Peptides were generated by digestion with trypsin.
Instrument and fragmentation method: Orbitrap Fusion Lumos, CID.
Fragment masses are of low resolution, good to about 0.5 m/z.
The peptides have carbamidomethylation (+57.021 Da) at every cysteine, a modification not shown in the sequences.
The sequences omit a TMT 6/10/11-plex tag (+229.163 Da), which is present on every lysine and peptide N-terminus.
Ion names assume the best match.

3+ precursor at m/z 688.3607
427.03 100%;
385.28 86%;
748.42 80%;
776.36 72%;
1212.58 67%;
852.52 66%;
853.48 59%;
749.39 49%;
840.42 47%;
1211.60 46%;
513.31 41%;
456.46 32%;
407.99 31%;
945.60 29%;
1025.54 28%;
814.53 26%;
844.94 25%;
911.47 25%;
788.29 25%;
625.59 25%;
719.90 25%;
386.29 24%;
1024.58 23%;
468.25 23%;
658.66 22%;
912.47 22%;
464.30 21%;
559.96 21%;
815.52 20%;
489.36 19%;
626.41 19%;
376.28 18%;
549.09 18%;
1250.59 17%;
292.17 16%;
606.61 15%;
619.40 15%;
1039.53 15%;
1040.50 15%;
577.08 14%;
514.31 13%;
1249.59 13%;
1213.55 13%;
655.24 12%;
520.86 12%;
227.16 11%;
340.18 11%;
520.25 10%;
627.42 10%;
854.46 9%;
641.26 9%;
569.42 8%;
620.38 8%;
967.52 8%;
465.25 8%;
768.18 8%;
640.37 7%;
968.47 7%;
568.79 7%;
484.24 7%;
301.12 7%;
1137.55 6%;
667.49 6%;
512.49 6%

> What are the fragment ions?
y(7)++ at 427.03; y(3)+ at 385.28; b(4)+ at 748.42; b(11)++ at 776.36; y(7)+ at 852.52; b(4)+ isotope at 749.39; b(8)+ at 1211.60; y(4)+ at 513.31; b(5)++ at 456.46; b(5)+ at 911.47; y(3)+ isotope at 386.29; y(9)+ at 1024.58; y(11)++ at 658.66; y(5)+ at 626.41; b(7)++ at 549.09; b(8)++ at 606.61; b(3)+ at 619.40; b(6)+ at 1039.53; y(10)++ at 577.08; y(4)+ isotope at 514.31; y(5)+ isotope at 627.42; b(3)+ isotope at 620.38; y(8)+ at 967.52; y(8)++ at 484.24

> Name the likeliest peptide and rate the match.
1. FEIEYQGDPELQPIR: 99%

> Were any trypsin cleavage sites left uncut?
Count: 0.

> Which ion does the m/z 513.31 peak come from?
m/z 513.31: y(4)+, the last 4 residues (QPIR), charge 1+.

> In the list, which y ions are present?
y3, y4, y5, y7, y8, y9, y10 and y11.